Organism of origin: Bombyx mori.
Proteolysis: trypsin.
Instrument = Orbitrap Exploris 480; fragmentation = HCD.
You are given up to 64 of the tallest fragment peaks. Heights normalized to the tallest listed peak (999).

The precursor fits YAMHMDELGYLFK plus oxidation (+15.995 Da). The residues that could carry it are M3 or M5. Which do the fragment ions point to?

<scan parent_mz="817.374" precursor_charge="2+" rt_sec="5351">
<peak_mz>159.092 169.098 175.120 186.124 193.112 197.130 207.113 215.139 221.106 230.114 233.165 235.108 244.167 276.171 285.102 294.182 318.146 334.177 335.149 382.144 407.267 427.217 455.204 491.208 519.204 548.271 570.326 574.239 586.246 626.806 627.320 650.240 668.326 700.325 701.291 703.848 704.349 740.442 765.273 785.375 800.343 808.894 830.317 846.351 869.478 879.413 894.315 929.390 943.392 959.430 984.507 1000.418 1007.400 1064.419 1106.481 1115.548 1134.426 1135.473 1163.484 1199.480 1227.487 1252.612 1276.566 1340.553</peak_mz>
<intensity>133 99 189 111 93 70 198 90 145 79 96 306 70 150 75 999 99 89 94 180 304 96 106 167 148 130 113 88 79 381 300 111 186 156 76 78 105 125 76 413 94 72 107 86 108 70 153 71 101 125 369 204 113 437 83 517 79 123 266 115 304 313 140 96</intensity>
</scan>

YAM(ox)HMDELGYLFK, with M3 as the site. Localization to M3 is in line with y10 2+ at 626.806, y9 at 1115.548 and y10 at 1252.612; localization to M5 is not.

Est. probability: 99%
Peak assignments:
* 294.182 = y2 +FK
* 407.267 = y3 +L
* 570.326 = y4 +Y
* 740.442 = y6 +LG
* 869.478 = y7 +E
* 984.507 = y8 +D
* 1115.548 = y9 +M
* 1252.612 = y10 +H
* 626.806 = y10 2+
* 700.325 = y11 2+ +M(ox)
* 235.108 = b2 +YA
* 382.144 = b3 +M(ox)
* 519.204 = b4 +H
* 650.240 = b5 +M
* 765.273 = b6 +D
* 894.315 = b7 +E
* 1007.400 = b8 +L
* 1064.419 = b9 +G
* 1227.487 = b10 +Y
* 276.171 = y2-H2O
* 668.326 = y11-CH4SO 2+
* 318.146 = b3-CH4SO
* 455.204 = b4-CH4SO
* 586.246 = b5-CH4SO
* 830.317 = b7-CH4SO
* 1000.418 = b9-CH4SO
* 1163.484 = b10-CH4SO
* 1276.566 = b11-CH4SO
* 207.113 = a2
* 491.208 = a4
* 785.375 = precursor-CH4SO 2+
* 285.102 = int(M(ox)H)
* 334.177 = int(LGY)